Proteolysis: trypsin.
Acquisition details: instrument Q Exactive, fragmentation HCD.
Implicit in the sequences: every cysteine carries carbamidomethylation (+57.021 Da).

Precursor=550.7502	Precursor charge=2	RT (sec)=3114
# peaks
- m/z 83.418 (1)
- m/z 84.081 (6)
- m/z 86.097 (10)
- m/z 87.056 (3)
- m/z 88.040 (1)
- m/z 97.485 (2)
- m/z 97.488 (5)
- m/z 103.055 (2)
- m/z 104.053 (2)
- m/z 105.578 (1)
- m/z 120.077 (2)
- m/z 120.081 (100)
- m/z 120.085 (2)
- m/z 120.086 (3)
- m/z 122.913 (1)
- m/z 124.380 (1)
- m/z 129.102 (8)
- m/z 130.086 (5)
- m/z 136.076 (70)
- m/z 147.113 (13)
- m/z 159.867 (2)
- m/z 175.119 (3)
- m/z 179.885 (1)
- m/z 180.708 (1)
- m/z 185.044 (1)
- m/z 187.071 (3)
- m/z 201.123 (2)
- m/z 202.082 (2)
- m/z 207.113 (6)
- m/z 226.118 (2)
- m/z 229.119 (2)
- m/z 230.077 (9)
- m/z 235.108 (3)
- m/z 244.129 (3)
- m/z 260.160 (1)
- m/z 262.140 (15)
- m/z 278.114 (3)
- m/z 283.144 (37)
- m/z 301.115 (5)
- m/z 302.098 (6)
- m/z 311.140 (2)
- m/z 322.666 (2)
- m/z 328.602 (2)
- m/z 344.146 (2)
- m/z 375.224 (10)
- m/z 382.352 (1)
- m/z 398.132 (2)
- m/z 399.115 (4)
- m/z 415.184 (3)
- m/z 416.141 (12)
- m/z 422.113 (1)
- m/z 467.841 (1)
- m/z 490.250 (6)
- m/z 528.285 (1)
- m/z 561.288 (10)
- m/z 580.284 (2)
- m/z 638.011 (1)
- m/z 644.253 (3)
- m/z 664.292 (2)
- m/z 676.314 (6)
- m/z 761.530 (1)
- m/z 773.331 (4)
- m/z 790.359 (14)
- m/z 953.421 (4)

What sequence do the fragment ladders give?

At charge 2+, a precursor m/z of 550.7502 gives a neutral mass of 1099.486 Da.

Beginning at water plus a proton (19.018), read the y ions from the C-terminus:
y1 147.113: +128.095 = K
y2 262.140: +115.027 = D
y3 375.224: +113.084 = L/I
y4 490.250: +115.026 = D
y5 561.288: +71.038 = A
y6 676.314: +115.026 = D
y7 790.359: +114.045 = N
y8 953.421: +163.062 = Y
MH+ - last y ion: 147.07 = F

Spectrum assigned to FYNDADLDK (calc. 1099.482 Da). The masses do not tell L from I, so that choice is not read from the ladders.

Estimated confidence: 99%
Annotated peaks:
147.113: y1
262.140: y2
375.224: y3
490.250: y4
561.288: y5
676.314: y6
790.359: y7
953.421: y8
311.140: b2
129.102: y1-H2O
130.086: y1-NH3
244.129: y2-H2O
773.331: y7-NH3
283.144: a2
187.071: int DA
201.123: int DL-CO
202.082: int ND-CO
229.119: int DL
230.077: int ND
278.114: int YN
301.115: int NDA
302.098: int DAD
344.146: int DLD
415.184: int DADL
416.141: int NDAD
84.081: Imm-K-NH3
86.097: Imm-L/I
87.056: Imm-N
88.040: Imm-D
120.081: Imm-F
136.076: Imm-Y